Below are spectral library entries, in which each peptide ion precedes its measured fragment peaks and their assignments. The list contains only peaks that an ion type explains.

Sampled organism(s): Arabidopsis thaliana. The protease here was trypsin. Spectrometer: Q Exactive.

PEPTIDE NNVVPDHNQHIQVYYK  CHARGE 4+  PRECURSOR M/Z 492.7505
[
514.591[999] <y12^3>,
771.382[523] <y12^2>,
665.343[327] <y10^2>,
700.380[194] <y5>,
547.614[157] <y13^3>,
722.857[142] <y11^2>,
473.235[110] <y3>,
639.316[97] <b6>,
820.920[86] <y13^2>,
572.306[85] <y4>,
762.870[75] <y12-NH3^2>,
596.806[71] <y9^2>,
813.445[70] <y6>,
443.896[66] <y10^3>,
714.345[29] <y11-NH3^2>
]
Probability correct: 99%